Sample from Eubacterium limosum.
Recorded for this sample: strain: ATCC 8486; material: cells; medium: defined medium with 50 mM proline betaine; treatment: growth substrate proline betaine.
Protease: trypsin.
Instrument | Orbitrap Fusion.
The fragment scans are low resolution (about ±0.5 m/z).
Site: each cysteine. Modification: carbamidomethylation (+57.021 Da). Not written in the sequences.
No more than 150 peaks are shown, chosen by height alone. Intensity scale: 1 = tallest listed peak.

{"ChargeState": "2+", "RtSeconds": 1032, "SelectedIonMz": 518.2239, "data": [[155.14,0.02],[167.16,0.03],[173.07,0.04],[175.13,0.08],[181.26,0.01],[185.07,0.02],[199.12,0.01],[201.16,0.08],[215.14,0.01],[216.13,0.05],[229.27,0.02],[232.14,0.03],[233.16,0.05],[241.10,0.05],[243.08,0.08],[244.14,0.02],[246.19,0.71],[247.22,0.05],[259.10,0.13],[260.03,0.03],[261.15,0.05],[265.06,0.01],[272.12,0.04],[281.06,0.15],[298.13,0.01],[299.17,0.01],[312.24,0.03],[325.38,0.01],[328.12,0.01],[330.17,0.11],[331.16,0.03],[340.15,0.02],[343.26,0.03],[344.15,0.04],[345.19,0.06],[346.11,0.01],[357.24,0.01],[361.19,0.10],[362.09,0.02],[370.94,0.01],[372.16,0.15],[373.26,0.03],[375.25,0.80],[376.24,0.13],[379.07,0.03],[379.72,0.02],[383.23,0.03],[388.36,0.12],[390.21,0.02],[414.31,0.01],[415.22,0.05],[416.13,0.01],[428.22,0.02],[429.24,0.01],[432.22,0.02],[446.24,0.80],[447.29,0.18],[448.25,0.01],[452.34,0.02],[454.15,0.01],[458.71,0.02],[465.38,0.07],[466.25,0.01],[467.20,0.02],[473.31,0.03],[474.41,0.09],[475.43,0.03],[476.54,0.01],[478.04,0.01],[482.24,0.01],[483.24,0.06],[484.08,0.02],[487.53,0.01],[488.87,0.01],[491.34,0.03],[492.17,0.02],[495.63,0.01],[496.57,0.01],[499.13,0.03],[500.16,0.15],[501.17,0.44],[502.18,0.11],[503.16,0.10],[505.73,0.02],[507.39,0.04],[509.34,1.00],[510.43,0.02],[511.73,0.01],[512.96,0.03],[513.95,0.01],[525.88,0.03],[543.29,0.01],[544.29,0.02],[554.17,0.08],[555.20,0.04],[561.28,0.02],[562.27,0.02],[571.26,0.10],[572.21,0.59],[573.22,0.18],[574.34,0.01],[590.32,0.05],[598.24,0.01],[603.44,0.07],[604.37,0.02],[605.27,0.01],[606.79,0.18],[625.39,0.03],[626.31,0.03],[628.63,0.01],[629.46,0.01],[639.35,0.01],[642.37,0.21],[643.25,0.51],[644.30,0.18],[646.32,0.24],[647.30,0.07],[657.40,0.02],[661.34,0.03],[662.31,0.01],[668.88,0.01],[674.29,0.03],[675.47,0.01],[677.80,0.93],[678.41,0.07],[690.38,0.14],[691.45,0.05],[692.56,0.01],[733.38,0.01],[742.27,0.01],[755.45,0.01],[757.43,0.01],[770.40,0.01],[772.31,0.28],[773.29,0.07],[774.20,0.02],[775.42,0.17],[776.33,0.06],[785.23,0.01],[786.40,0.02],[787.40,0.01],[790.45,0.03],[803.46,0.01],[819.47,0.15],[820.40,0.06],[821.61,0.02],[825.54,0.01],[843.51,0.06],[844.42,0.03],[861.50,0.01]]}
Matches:
1) EMEEAAEAR: 99%
Modified residues: none
Formula: C40H66N12O18S
Precursor error: -0.6 ppm
Share of listed intensity explained: 60%
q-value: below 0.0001
Organism: Eubacterium limosum
Observed mass: 1034.433 Da
Order taken from the database: E1-M2
Interpreted peaks: 175.13 is y1 +R, 246.19 is y2 +A, 375.25 is y3 +E, 446.24 is y4 +A, 259.10 is y5++ +A, 646.32 is y6 +E, 775.42 is y7 +E, 388.36 is y7++, 261.15 is b2 +EM, 390.21 is b3 +E, 590.32 is b5 +EA, 661.34 is b6 +A, 790.45 is b7 +E, 428.22 is y4-H2O, 243.08 is b2-H2O, 372.16 is b3-H2O, 501.17 is b4-H2O, 572.21 is b5-H2O, 643.25 is b6-H2O, 772.31 is b7-H2O, 233.16 is a2, 509.34 is parent-H2O++, 373.26 is b3-H2O isotope, 376.24 is y3 isotope, 447.29 is y4 isotope, 502.18 is b4-H2O isotope, 573.22 is b5-H2O isotope, 644.30 is b6-H2O isotope, 647.30 is y6 isotope, 662.31 is b6 isotope, 773.29 is b7-H2O isotope, 776.33 is y7 isotope